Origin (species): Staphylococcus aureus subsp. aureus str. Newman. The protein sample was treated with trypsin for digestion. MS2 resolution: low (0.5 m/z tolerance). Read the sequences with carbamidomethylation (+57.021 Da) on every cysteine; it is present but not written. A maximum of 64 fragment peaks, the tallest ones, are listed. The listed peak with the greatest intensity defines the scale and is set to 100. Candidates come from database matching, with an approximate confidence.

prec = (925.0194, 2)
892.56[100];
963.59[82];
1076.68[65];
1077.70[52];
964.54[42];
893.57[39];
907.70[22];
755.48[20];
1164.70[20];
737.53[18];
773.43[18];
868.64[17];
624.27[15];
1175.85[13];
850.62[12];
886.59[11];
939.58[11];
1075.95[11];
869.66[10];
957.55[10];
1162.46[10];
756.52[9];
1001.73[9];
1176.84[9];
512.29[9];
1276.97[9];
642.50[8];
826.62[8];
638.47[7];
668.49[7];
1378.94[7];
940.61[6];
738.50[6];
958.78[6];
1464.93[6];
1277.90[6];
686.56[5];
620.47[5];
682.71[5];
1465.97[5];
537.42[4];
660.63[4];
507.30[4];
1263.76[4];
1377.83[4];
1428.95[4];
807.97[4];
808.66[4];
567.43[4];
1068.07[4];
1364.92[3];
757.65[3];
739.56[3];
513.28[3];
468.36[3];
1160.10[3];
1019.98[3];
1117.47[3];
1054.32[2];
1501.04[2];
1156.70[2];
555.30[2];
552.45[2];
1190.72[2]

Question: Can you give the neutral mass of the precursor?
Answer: That works out to 1848.024 Da: (m/z − 1.00728) × 2.

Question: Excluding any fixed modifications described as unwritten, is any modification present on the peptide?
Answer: Modifications to report: none.

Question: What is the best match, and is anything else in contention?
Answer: {"ISALSTTVLAPLGIYSDK": "99%"}

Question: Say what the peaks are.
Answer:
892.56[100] y8;
963.59[82] y9;
1076.68[65] y10;
1077.70[52] y10 13C;
964.54[42] y9 13C;
893.57[39] y8 13C;
907.70[22] ?;
755.48[20] b8-H2O;
1164.70[20] ?;
737.53[18] ?;
773.43[18] b8;
868.64[17] y17^2+ or b9-H2O;
624.27[15] ?;
1175.85[13] y11;
850.62[12] ?;
886.59[11] b9;
939.58[11] b10-H2O;
1075.95[11] ?;
869.66[10] ?;
957.55[10] b10;
1162.46[10] ?;
756.52[9] b8-H2O 13C;
1001.73[9] ?;
1176.84[9] y11 13C;
512.29[9] y4;
1276.97[9] y12;
642.50[8] ?;
826.62[8] ?;
638.47[7] ?;
668.49[7] ?;
1378.94[7] ?;
940.61[6] ?;
738.50[6] ?;
958.78[6] ?;
1464.93[6] y14;
1277.90[6] y12 13C;
686.56[5] ?;
620.47[5] ?;
682.71[5] ?;
1465.97[5] y14 13C;
537.42[4] ?;
660.63[4] ?;
507.30[4] ?;
1263.76[4] ?;
1377.83[4] y13;
1428.95[4] ?;
807.97[4] ?;
808.66[4] ?;
567.43[4] ?;
1068.07[4] ?;
1364.92[3] ?;
757.65[3] ?;
739.56[3] ?;
513.28[3] y4 13C;
468.36[3] ?;
1160.10[3] ?;
1019.98[3] ?;
1117.47[3] ?;
1054.32[2] ?;
1501.04[2] b15;
1156.70[2] ?;
555.30[2] b6-H2O;
552.45[2] ?;
1190.72[2] ?

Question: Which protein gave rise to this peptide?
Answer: Lipoprotein (NWMN_0428, A0A0H3K722), residues 95 to 112.

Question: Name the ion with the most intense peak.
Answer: For m/z 892.56, the assignment is y8: the last 8 residues (PLGIYSDK), charge 1+.